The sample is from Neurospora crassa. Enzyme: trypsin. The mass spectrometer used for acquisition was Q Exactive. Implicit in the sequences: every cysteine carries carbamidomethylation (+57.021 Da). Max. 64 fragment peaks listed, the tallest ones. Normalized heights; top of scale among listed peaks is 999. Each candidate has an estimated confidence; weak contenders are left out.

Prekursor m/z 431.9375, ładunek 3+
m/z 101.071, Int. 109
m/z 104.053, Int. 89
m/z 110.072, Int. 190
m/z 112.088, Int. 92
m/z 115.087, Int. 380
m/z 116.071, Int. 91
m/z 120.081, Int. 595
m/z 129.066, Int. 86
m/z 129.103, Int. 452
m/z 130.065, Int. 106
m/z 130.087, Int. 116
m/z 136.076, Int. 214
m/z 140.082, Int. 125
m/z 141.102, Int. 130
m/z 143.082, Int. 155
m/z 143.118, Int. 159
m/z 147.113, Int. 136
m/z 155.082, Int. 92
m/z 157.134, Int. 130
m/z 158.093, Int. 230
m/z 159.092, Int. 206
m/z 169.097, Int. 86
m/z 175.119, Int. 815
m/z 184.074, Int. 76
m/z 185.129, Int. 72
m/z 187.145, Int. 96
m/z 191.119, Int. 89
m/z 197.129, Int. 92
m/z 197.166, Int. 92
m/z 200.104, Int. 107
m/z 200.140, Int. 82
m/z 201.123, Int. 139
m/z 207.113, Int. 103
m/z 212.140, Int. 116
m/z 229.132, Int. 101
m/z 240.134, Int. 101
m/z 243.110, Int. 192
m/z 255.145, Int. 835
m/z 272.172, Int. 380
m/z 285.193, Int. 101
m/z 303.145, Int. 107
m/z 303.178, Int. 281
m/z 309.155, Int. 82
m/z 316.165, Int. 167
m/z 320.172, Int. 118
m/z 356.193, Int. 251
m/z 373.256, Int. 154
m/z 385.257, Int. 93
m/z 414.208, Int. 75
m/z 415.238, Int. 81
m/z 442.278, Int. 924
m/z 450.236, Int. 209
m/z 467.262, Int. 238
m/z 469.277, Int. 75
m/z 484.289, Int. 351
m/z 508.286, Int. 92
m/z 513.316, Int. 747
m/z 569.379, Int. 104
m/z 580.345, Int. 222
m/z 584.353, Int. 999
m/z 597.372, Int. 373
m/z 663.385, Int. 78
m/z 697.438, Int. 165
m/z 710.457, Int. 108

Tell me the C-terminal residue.
R = arginine.

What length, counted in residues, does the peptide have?
12 residues.

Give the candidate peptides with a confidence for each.
KLNQLLAAGLPR
Assignment confidence: 0.99

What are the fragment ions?
101.071,immonium Q
112.088,immonium R-NH3
115.087,int(AA-CO)
129.066,int(AG)
143.082,int(AA)
157.134,int(LA-CO)
158.093,y1-NH3
175.119,y1
185.129,int(LA)
200.104,int(AAG)
243.110,int(NQ)
255.145,y2-NH3
272.172,y2
356.193,int(LNQ)
385.257,y3
442.278,y4
467.262,b4-NH3
469.277,int(LNQL)
484.289,b4
513.316,y5
569.379,a5
580.345,b5-NH3
584.353,y6
597.372,b5
697.438,y7
710.457,b6

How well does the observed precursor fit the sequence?
Theoretical m/z 431.9382; mass error -1.7 ppm.